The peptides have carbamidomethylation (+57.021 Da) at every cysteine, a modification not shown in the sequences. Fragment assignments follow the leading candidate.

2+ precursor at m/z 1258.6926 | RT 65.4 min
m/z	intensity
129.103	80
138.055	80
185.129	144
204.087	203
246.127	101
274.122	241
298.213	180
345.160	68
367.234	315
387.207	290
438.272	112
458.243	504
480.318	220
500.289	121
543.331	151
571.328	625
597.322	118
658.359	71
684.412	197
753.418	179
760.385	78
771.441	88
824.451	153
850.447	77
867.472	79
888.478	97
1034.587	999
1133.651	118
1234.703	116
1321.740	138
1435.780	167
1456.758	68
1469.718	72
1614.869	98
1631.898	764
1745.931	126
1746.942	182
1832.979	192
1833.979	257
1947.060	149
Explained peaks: y1-H2O 129.103, b2 185.129, internal IC-CO 246.127, internal IC 274.122, b3 298.213, internal IIC 387.207, y3 438.272, b4 458.243, internal IICI 500.289, a5 543.331, b5 571.328, internal PIASEV 597.322, b6 684.412, y6 753.418, b7 771.441, y7 824.451, b8-H2O 867.472, y9 1034.587, y10 1133.651, y11 1234.703, y12 1321.740, y13 1435.780, y15-NH3 1614.869, y15 1631.898, y16 1745.931, b17-NH3 1746.942, y17 1832.979, b18-NH3 1833.979
Top hit: AIICIISNPVNSTVPIASEVYKK, 0.99
Elemental formula: C113H190N28O34S; Calculated monoisotopic mass: 2515.3720 Da; Bonds covered: 15 of 22; Observed mass: 2515.371 Da; Residues whose order the peaks leave open: A1-I2, P9-V10, P15-I16, S18-V20, Y21-K23

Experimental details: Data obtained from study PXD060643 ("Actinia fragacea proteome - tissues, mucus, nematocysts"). The origin of the sample is Actinia fragacea. Protease: trypsin. Which instrument and fragmentation? Q Exactive HF and HCD.